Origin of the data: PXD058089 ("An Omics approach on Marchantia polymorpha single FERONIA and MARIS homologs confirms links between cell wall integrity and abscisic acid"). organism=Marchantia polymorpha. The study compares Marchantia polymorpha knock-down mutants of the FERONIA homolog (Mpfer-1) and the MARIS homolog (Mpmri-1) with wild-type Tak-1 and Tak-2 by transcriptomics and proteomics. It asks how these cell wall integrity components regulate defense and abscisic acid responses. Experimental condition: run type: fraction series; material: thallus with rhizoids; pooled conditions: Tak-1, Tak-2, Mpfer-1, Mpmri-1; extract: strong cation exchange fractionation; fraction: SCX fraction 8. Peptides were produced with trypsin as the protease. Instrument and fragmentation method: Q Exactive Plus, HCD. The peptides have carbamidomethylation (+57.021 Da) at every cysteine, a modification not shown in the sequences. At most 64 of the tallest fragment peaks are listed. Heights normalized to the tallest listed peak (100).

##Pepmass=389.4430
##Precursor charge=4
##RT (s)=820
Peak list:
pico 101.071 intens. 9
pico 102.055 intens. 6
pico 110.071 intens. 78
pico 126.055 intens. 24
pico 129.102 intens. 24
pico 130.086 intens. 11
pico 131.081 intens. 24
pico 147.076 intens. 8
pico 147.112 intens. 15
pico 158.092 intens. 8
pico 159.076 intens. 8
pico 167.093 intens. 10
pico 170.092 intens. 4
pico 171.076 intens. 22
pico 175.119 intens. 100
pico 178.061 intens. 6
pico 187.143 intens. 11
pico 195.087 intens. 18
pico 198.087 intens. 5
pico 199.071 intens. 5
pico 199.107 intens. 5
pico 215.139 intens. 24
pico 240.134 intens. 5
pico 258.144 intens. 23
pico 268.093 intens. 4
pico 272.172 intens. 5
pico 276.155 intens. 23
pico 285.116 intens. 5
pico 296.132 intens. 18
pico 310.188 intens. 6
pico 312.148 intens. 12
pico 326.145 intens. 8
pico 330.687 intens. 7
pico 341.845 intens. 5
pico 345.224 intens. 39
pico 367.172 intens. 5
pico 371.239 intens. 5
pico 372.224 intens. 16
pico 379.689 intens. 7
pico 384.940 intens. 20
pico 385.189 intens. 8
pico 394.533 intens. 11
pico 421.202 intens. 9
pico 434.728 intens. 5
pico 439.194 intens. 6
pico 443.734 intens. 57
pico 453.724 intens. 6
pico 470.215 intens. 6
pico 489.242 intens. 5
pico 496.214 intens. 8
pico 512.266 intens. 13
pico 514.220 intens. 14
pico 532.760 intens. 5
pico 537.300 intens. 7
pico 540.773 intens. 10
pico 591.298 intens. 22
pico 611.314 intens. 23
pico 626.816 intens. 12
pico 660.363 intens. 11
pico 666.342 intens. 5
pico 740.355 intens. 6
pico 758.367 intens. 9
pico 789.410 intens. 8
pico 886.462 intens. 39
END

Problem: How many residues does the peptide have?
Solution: A total of 14 residues.

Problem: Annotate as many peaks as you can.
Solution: 147.112 is y(1), 276.155 is y(2), 660.363 is y(5), 330.687 is y(5)(2+), 789.410 is y(6), 886.462 is y(7), 443.734 is y(7)(2+), 512.266 is y(8)(2+), 341.845 is y(8)(3+), 540.773 is y(9)(2+), 591.298 is y(10)(2+), 394.533 is y(10)(3+), 626.816 is y(11)(2+), 470.215 is b(13)(3+), 129.102 is y(1)-H2O, 130.086 is y(1)-NH3, 258.144 is y(2)-H2O, 434.728 is y(7)-H2O(2+), 198.087 is b(2)-H2O, 199.071 is b(2)-NH3, 285.116 is b(3)-H2O, 514.220 is b(6)-H2O, 326.145 is b(7)-H2O(2+), 439.194 is b(9)-H2O(2+), 101.071 is a(1), 384.940 is p-H2O(4+), 385.189 is p-NH3(4+), 131.081 is int. SA-CO, 159.076 is int. SA, 167.093 is int. GH-CO, 195.087 is int. GH, 296.132 is int. TGH, 367.172 is int. ATGH, 611.314 is int. PEIRD, 740.355 is int. PEIRDE, 102.055 is imm E, 110.071 is imm H

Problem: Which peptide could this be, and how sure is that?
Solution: {"QSSATGHPEIRDEK": "very high, 99%"}